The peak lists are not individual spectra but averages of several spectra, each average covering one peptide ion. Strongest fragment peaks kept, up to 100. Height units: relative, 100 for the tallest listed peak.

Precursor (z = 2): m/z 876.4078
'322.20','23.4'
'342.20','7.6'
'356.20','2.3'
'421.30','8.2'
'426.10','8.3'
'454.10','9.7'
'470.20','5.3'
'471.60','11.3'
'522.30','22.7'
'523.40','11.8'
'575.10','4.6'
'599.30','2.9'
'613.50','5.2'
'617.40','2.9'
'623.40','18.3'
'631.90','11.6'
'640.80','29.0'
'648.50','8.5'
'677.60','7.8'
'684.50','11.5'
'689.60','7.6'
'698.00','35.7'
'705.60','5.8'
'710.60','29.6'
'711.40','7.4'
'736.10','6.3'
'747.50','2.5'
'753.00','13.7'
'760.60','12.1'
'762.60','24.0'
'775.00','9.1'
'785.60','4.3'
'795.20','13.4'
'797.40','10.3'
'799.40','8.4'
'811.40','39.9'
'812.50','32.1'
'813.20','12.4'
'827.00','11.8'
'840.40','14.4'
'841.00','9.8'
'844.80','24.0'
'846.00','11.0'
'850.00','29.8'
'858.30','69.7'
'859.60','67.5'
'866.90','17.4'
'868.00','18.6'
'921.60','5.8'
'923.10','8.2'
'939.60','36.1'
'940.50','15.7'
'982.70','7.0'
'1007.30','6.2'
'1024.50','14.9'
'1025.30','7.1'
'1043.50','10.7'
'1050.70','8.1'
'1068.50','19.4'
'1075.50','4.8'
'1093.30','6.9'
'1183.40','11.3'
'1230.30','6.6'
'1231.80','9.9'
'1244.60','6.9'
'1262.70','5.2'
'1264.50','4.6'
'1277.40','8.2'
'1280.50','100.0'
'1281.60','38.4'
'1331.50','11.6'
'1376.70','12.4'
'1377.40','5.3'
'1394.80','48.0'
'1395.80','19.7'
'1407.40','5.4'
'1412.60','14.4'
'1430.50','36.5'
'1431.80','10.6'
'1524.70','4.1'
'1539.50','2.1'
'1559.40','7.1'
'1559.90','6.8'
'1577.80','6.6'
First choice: EVENPDEQTSTTVFR
Probability: 99%
Theoretical neutral mass: 1750.8010 Da | Bonds covered: 13 of 14 | Taxon: Schizosaccharomyces pombe | Residues the ladder does not order: E1-V2
Fragment ions: 322.20 (y2), 421.30 (y3), 454.10 (b4-H2O), 470.20 (y8^2), 522.30 (y4), 623.40 (y5), 640.80 (y11^2), 684.50 (b6), 698.00 (y12^2), 710.60 (y6), 711.40 (y6 M+1), 762.60 (y13^2), 795.20 (b7-H2O), 811.40 (y7), 813.20 (b7), 921.60 (y8-H2O), 939.60 (y8), 940.50 (y8 M+1), 1024.50 (b9-H2O), 1068.50 (y9), 1183.40 (y10), 1262.70 (y11-H2O), 1280.50 (y11), 1281.60 (y11 M+1), 1331.50 (b12), 1376.70 (y12-H2O), 1394.80 (y12), 1395.80 (y12 M+1), 1412.60 (b13-H2O), 1430.50 (b13), 1577.80 (b14)

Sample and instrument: The sample comes from Schizosaccharomyces pombe. The method of fragmentation was CID. MS2 resolution: low (0.5 m/z tolerance).